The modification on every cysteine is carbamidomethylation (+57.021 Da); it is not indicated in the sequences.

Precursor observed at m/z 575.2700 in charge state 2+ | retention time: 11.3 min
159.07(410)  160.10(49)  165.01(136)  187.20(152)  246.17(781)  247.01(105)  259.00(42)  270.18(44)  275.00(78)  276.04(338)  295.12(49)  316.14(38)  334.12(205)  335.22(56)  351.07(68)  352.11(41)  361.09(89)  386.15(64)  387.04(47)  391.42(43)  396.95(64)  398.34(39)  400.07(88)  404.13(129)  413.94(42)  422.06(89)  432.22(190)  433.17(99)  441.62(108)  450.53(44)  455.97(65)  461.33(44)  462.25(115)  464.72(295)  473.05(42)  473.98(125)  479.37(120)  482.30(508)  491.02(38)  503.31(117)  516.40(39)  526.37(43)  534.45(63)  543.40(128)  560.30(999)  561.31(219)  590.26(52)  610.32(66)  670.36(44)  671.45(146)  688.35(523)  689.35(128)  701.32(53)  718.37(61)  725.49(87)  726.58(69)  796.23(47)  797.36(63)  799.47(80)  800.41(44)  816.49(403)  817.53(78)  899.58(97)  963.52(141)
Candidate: SVM[Oxidation]QQGAADAR, high
Elemental formula: C44H76N16O18S | Calculated monoisotopic mass: 1148.5244 Da | Mass error: +0.9 ppm | Explained intensity: 61% | Bonds covered: 8 of 10 | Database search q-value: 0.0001
Peak labels: 159.07 (a2), 187.20 (b2), 246.17 (y2), 316.14 (b3-H2O), 334.12 (b3), 361.09 (y3), 432.22 (y4), 462.25 (b4), 482.30 (y9(2+)), 503.31 (y5), 560.30 (y6), 561.31 (y6 isotope), 590.26 (b5), 670.36 (y7-H2O), 688.35 (y7), 689.35 (y7 isotope), 701.32 (b7-NH3), 718.37 (b7), 799.47 (y8-NH3), 800.41 (y8-NH3 isotope), 816.49 (y8), 817.53 (y8 isotope), 963.52 (y9)

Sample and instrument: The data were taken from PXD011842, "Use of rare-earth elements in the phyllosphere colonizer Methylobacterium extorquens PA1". Sample species: Methylorubrum extorquens PA1. The digestion used trypsin. Instrument: Orbitrap Fusion, HCD. Fragment tolerance: 0.5 m/z.